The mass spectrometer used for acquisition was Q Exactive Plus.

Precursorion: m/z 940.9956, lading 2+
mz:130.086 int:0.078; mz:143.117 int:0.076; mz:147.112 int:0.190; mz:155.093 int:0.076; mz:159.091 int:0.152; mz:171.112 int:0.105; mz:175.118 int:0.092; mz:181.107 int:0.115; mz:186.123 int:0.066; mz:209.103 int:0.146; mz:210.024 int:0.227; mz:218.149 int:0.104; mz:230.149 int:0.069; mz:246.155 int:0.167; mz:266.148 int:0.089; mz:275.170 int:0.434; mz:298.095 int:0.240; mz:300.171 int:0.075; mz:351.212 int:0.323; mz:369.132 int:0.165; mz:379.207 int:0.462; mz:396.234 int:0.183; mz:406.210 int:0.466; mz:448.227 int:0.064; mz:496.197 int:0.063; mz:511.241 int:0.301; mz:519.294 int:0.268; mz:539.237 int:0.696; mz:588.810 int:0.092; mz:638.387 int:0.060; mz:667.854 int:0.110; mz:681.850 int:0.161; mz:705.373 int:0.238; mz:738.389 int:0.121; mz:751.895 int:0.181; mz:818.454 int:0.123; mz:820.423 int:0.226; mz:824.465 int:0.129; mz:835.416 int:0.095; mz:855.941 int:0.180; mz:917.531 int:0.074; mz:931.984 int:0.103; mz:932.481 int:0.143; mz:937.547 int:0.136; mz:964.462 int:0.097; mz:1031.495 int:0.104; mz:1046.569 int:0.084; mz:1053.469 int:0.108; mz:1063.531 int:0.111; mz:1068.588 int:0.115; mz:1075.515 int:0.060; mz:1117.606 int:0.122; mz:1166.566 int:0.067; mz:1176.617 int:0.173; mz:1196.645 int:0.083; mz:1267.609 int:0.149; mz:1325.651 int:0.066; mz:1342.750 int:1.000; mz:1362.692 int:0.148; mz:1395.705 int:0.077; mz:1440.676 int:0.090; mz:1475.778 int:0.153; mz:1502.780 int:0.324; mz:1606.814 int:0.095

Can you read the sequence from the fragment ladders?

The 2+ precursor ion, m/z 940.9956, has neutral mass 1879.977 Da.

y series, read from the C-terminus, starting from water plus a proton (19.018):
y1 147.112: +128.094 = K
y2 218.149: +71.037 = A
y3 275.170: +57.021 = G
y4 406.210: +131.040 = M
y5 519.294: +113.084 = L/I
y6 705.373: +186.079 = W
y7 818.454: +113.081 = L/I
y8 917.531: +99.077 = V
y9 1046.569: +129.038 = E
y10 1117.606: +71.037 = A
y12 1342.750: +225.144 = a gap that could be K + P
y13 1502.780: +160.030 = C(+57.02)
Step from the final y ion to the whole peptide (MH+): 378.20 = an unassigned stretch

b fragments, read from the N-terminus, starting with one proton (1.007):
b2 171.112: +170.105 = a gap that could be A + V, or G + L/I
b4 379.207: +208.095 = a gap that could be A + H
b5 539.237: +160.030 = C(+57.02)
b? 835.416: +296.179 = an unassigned stretch
b? 964.462: +129.046 = E
b? 1063.531: +99.069 = V
b? 1176.617: +113.086 = L/I
b? 1362.692: +186.075 = W
b? 1475.778: +113.086 = L/I
b? 1606.814: +131.036 = M
MH+ minus water minus the last b ion: 256.16 = a gap that could be K + Q

So far the sequence reads [170.105 Da][208.095 Da]C[Carbamidomethyl][225.144 Da]AEVLWLMGAK, with masses in place of the unread parts. I and L are not distinguished.

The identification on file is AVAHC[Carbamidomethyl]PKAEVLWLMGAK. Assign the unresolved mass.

170.105: AV, 170.106 by calculation
208.095: AH, 208.096 by calculation
225.144: PK, 225.148 by calculation
Calculated mass 1879.980 Da; observed 1879.977 Da.

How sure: 99%
Interpreted peaks: 147.112 [y1 +K], 218.149 [y2 +A], 275.170 [y3 +G], 406.210 [y4 +M], 519.294 [y5 +L], 705.373 [y6 +W], 818.454 [y7 +L], 917.531 [y8 +V], 1046.569 [y9 +E], 1117.606 [y10 +A], 1342.750 [y12 +PK], 1502.780 [y13 +C[Carbamidomethyl]], 751.895 [y13²⁺], 820.423 [y14²⁺ +H], 855.941 [y15²⁺ +A], 171.112 [b2 +AV], 379.207 [b4 +AH], 539.237 [b5 +C[Carbamidomethyl]], 835.416 [b8 +PKA], 964.462 [b9 +E], 1063.531 [b10 +V], 1176.617 [b11 +L], 588.810 [b11²⁺], 1362.692 [b12 +W], 681.850 [b12²⁺], 1475.778 [b13 +L], 738.389 [b13²⁺], 1606.814 [b14 +M], 130.086 [y1-NH3], 143.117 [a2], 351.212 [a4], 511.241 [a5], 931.984 [p-H2O²⁺], 932.481 [p-NH3²⁺], 181.107 [int. AH-CO], 209.103 [int. AH], 298.095 [int. HC[Carbamidomethyl]], 300.171 [int. LW], 369.132 [int. AHC[Carbamidomethyl]], 638.387 [int. PKAEVL], 159.091 [W immonium]